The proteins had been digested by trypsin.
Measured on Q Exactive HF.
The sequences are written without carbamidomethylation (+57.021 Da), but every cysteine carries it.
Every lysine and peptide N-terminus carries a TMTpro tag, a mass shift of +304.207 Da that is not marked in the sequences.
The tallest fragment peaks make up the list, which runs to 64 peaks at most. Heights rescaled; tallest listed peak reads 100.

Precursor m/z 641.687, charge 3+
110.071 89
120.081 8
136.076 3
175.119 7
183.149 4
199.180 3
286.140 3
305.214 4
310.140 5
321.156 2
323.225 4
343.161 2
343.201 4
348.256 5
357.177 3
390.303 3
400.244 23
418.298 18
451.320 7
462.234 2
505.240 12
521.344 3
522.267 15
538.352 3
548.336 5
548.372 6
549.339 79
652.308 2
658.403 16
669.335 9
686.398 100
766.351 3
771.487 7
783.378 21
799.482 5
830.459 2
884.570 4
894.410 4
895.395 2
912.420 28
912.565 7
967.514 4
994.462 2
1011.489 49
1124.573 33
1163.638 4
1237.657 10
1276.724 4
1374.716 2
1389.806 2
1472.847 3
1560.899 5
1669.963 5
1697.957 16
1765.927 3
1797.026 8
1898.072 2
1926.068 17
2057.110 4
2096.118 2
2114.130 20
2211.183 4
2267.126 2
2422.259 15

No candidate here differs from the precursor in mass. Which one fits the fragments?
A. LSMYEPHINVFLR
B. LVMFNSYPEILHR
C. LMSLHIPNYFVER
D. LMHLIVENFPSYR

Answer: D (LMHLIVENFPSYR).

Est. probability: 0.99
Fragment assignments: 175.119 = y1+ | 522.267 = y4+ | 669.335 = y5+ | 783.378 = y6+ | 912.420 = y7+ | 1011.489 = y8+ | 1124.573 = y9+ | 1237.657 = y10+ | 1374.716 = y11+ | 418.298 = b1+ | 549.339 = b2+ | 686.398 = b3+ | 799.482 = b4+ | 400.244 = b4++ | 912.565 = b5+ | 321.156 = y2-NH3+ | 505.240 = y4-NH3+ | 652.308 = y5-NH3+ | 766.351 = y6-NH3+ | 894.410 = y7-H2O+ | 895.395 = y7-NH3+ | 994.462 = y8-NH3+ | 390.303 = a1+ | 521.344 = a2+ | 658.403 = a3+ | 771.487 = a4+ | 884.570 = a5+ | 343.161 = int(VEN) | 110.071 = imm H | 120.081 = imm F | 136.076 = imm Y | 305.214 = whole tag